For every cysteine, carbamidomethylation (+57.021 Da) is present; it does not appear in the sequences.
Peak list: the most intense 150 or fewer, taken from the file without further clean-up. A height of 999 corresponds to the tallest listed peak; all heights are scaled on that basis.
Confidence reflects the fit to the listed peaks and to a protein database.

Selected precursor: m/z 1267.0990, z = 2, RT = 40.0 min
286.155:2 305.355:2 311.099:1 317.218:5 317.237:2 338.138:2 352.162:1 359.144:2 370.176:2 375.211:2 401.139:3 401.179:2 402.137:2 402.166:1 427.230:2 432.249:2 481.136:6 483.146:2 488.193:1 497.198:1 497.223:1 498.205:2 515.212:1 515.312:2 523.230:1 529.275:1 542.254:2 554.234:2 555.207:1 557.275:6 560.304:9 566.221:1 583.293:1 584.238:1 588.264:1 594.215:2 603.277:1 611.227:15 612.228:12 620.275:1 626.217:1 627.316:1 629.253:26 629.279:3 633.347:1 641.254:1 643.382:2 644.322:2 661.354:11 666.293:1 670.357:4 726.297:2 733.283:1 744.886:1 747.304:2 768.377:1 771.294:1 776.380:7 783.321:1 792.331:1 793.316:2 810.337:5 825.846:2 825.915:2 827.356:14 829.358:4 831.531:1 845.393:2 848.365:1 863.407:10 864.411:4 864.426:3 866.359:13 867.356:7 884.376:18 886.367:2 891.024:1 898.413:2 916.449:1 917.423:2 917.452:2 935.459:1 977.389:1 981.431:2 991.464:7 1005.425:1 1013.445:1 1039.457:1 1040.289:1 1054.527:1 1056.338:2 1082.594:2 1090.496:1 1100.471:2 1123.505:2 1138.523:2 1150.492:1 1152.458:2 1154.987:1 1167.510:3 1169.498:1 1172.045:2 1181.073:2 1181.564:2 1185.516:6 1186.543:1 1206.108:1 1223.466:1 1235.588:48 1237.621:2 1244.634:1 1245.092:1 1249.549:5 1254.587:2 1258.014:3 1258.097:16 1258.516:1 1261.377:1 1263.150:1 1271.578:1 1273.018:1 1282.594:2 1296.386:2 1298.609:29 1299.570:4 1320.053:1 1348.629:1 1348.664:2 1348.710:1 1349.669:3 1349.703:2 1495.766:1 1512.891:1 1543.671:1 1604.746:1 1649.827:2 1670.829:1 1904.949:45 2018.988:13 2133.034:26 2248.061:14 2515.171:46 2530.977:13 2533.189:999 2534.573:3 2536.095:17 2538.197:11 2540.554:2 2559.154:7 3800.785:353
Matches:
- GDIDGGNPTGPGFIPFQSDTQDGIK (prob. 0.90)
Calculated monoisotopic mass: 2532.1769 Da | Precursor mass error: +2.6 ppm | Bonds covered: 18 of 24 | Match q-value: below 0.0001 | Source protein: TonB-dependent receptor (CCNA_02048, A0A0H3C9P0) | Organism: Caulobacter vibrioides | Measured neutral mass: 2532.183 Da | Stretches of unproven order: G1-D2, P8-T9, P15-F16, G23-K25
Annotation: 317.218 = y3, 432.249 = y4, 497.198 = b6-H2O, 515.212 = b6, 560.304 = y5, 629.253 = b7, 644.322 = y6-NH3, 661.354 = y6, 768.377 = y14-NH3^2, 776.380 = y7, 810.337 = b9-NH3, 827.356 = b9, 845.393 = y8-H2O, 863.407 = y8, 864.411 = y8+i, 866.359 = b10-H2O, 867.356 = b10-H2O+i, 884.376 = b10, 981.431 = b11, 991.464 = y9, 1167.510 = b13-H2O, 1181.073 = y23^2, 1181.564 = y23^2+i, 1185.516 = b13, 1235.588 = y11, 1258.097 = precursor-H2O^2, 1298.609 = b14, 1348.664 = y12, 1495.766 = y13, 1649.827 = y15, 1904.949 = y18, 2018.988 = y19, 2133.034 = y21, 2248.061 = y22, 2533.189 = precursor

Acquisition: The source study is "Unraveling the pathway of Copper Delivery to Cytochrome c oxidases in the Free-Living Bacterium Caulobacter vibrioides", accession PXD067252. Origin (species): Caulobacter vibrioides NA1000. Sample details: strain: NA1000; material: whole cells. Proteins were cut into peptides with trypsin. Acquisition instrument: timsTOF Pro.